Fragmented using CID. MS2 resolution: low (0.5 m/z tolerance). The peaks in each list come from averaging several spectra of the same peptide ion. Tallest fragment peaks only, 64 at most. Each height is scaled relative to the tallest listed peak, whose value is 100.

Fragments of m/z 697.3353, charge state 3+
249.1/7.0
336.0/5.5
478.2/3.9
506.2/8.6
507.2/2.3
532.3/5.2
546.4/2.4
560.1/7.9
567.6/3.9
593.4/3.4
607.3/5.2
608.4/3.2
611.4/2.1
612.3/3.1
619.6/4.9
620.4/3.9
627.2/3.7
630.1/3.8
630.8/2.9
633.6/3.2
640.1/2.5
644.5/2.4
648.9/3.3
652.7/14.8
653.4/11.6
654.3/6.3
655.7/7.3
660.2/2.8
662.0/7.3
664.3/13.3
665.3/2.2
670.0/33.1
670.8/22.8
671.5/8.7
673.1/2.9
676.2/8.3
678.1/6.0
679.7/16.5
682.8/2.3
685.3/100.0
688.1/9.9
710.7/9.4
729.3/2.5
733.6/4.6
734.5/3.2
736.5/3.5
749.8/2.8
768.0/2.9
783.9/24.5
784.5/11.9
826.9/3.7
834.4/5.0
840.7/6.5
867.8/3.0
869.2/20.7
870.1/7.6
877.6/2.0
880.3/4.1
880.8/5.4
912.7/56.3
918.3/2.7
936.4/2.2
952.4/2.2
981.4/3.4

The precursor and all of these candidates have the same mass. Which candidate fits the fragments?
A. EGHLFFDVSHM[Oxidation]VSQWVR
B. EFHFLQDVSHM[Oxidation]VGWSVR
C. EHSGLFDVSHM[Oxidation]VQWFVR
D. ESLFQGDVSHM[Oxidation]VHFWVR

Option C, EHSGLFDVSHM[Oxidation]VQWFVR.

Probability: 99%
Peaks accounted for:
mz,ion
912.7,y15++
783.9,y12++
869.2,y14++
652.7,y10++
710.7,y11++
671.5,b6
506.2,b5-H2O
249.1,b2-H2O
607.3,y4
834.4,y6
507.2,b5-H2O 13C